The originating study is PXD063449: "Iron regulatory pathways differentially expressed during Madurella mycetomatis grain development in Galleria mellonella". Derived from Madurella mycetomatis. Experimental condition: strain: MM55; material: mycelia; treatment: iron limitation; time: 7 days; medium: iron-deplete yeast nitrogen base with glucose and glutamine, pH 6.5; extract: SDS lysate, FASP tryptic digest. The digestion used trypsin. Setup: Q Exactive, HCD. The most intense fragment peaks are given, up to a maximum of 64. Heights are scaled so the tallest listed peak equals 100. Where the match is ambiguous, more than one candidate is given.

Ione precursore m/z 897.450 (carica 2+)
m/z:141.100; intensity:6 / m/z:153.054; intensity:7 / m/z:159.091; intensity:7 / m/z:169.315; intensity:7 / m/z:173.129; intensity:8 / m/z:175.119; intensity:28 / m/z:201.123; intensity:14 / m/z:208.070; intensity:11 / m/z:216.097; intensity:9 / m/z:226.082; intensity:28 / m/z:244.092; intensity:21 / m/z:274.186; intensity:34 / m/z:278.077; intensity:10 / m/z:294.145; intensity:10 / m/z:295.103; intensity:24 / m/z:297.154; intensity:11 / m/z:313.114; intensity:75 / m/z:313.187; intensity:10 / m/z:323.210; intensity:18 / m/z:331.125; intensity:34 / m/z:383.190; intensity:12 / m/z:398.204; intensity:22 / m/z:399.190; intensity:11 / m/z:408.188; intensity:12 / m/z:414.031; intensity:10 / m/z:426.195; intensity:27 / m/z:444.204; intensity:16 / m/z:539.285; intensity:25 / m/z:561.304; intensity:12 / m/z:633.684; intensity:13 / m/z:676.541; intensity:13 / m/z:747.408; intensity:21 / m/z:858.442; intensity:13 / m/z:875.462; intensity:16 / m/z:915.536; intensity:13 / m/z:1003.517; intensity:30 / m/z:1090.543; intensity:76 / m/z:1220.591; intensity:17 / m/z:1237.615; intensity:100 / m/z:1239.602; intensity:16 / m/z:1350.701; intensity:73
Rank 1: ENSIIFSQQSVTGEVR 90%
Modified residues: none
Elemental formula: C76H124N22O28
Theoretical neutral mass: 1792.8955 Da
Intensity explained: 74%
Cleavages seen: 11 of 15
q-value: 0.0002
From protein: Argininosuccinate synthase (MMYC01_202371, A0A175W9J8)
Measured neutral mass: 1792.885 Da
Termini: one end was not made by the enzyme
Ions assigned:
m/z:141.100; intensity:6; annotation:none / m/z:153.054; intensity:7; annotation:none / m/z:159.091; intensity:7; annotation:none / m/z:169.315; intensity:7; annotation:none / m/z:173.129; intensity:8; annotation:int(SI-CO) / m/z:175.119; intensity:28; annotation:y(1)+ / m/z:201.123; intensity:14; annotation:int(SI) / m/z:208.070; intensity:11; annotation:none / m/z:216.097; intensity:9; annotation:a(2)+ / m/z:226.082; intensity:28; annotation:b(2)-H2O+ / m/z:244.092; intensity:21; annotation:b(2)+ / m/z:274.186; intensity:34; annotation:y(2)+ / m/z:278.077; intensity:10; annotation:none / m/z:294.145; intensity:10; annotation:none / m/z:295.103; intensity:24; annotation:none / m/z:297.154; intensity:11; annotation:none / m/z:313.114; intensity:75; annotation:b(3)-H2O+ / m/z:313.187; intensity:10; annotation:none / m/z:323.210; intensity:18; annotation:none / m/z:331.125; intensity:34; annotation:b(3)+ / m/z:383.190; intensity:12; annotation:none / m/z:398.204; intensity:22; annotation:none / m/z:399.190; intensity:11; annotation:none / m/z:408.188; intensity:12; annotation:none / m/z:414.031; intensity:10; annotation:none / m/z:426.195; intensity:27; annotation:b(4)-H2O+ / m/z:444.204; intensity:16; annotation:b(4)+ / m/z:539.285; intensity:25; annotation:b(5)-H2O+ / m/z:561.304; intensity:12; annotation:y(5)+ / m/z:633.684; intensity:13; annotation:none / m/z:676.541; intensity:13; annotation:none / m/z:747.408; intensity:21; annotation:y(7)+ / m/z:858.442; intensity:13; annotation:y(8)-NH3+ / m/z:875.462; intensity:16; annotation:y(8)+ / m/z:915.536; intensity:13; annotation:none / m/z:1003.517; intensity:30; annotation:y(9)+ / m/z:1090.543; intensity:76; annotation:y(10)+ / m/z:1220.591; intensity:17; annotation:y(11)-NH3+ / m/z:1237.615; intensity:100; annotation:y(11)+ / m/z:1239.602; intensity:16; annotation:none / m/z:1350.701; intensity:73; annotation:y(12)+